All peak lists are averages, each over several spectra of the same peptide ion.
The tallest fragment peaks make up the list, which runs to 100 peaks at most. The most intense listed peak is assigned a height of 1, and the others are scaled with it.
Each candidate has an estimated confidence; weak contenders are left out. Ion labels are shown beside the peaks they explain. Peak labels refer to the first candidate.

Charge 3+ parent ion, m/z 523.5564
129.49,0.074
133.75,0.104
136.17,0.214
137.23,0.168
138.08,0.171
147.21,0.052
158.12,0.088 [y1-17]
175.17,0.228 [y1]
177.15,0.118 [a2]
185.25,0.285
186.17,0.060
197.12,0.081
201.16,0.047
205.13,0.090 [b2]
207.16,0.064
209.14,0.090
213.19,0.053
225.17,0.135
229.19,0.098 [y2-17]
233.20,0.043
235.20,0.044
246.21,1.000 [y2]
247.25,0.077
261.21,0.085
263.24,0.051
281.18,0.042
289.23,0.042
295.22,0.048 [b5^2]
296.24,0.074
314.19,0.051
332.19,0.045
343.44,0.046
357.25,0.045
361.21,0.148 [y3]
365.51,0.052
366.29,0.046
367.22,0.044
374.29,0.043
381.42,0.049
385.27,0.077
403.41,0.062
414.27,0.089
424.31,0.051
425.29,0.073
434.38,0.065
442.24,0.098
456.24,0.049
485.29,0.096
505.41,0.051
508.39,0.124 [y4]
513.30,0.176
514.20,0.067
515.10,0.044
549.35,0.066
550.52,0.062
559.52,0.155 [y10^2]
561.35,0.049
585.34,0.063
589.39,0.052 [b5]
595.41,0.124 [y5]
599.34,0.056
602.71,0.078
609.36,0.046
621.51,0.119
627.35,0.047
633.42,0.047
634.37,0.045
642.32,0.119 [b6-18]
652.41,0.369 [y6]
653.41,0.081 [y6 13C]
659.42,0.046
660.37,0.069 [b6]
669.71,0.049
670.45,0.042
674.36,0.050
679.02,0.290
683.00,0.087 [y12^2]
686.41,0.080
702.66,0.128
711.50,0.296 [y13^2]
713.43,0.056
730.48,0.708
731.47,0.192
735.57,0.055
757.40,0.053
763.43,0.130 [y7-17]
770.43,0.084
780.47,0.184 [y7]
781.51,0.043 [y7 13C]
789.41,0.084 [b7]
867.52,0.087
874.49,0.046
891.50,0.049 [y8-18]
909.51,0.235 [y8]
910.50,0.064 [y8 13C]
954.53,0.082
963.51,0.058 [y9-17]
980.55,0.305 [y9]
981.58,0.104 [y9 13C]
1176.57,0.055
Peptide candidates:
1) FGC(+57.02)SHAEQGSFDAR (prob. 99%)
Modifications: carbamidomethylation on C3
Elemental formula: C65H93N21O23S
Theoretical neutral mass: 1567.6474 Da
Matched intensity: 42%

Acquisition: organism=Zea mays. The data were collected using HCD fragmentation. MS2 resolution: low (0.5 m/z tolerance).